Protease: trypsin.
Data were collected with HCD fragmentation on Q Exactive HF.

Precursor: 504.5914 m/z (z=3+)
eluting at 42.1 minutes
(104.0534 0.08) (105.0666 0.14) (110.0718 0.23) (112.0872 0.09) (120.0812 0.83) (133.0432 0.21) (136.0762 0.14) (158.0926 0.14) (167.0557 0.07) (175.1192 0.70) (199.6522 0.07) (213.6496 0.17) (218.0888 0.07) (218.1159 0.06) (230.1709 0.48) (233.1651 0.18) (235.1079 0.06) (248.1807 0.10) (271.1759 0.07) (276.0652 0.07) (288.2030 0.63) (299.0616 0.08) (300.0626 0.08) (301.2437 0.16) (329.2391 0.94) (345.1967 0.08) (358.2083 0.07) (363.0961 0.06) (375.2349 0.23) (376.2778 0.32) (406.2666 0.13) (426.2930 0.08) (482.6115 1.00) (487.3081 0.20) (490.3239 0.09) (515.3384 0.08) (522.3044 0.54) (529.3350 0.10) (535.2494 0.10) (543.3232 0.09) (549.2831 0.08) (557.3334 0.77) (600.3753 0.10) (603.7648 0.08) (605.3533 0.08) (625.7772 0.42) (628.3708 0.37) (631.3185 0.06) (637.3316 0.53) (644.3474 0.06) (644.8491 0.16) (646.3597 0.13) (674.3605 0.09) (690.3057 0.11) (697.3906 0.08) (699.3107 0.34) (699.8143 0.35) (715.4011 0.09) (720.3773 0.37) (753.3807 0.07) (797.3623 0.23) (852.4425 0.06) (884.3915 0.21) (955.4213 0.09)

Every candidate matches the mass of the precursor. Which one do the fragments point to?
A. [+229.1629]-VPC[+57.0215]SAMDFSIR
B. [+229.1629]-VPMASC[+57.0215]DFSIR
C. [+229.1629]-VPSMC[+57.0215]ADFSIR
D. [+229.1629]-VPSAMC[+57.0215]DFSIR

Option B: [+229.1629]-VPMASC[+57.0215]DFSIR.

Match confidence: 99%
Fragment annotation: {"imm(M)": 104.0534, "imm(R-NH3)": 112.0872, "imm(F)": 120.0812, "imm(C(cam))": 133.0432, "y1-NH3": 158.0926, "y1": 175.1192, "tag ion": 230.1709, "int(FS)": 235.1079, "y2-NH3": 271.1759, "int(C[+57.0215]D)": 276.0652, "y2": 288.2030, "a1": 301.2437, "b1": 329.2391, "y3-NH3": 358.2083, "int(SC[+57.0215]D)": 363.0961, "y3": 375.2349, "b2": 426.2930, "y4": 522.3044, "a3": 529.3350, "b3": 557.3334, "a4": 600.3753, "b4": 628.3708, "y5": 637.3316, "b5-H2O": 697.3906, "b5": 715.4011, "y6": 797.3623, "y7": 884.3915}